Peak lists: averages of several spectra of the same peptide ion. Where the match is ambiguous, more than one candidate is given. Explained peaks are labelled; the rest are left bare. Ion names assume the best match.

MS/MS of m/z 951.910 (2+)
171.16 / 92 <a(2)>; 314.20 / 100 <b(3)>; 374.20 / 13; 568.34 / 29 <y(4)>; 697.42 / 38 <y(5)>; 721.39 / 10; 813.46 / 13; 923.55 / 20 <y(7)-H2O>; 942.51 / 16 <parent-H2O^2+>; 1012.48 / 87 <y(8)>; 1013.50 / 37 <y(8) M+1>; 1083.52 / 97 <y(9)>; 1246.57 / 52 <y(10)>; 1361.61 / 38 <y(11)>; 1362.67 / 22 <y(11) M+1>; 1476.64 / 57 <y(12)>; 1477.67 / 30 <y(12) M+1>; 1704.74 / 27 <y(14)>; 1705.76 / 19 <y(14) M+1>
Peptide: VVDLDDYAAEDEEYEK
Estimated probability: 99%
Modified residues: none
Bonds covered: 9 of 15
Order taken from the database: A9-D11, E13-K16

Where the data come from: Source organism: Zea mays. These are HCD spectra. Fragment tolerance: 0.5 m/z.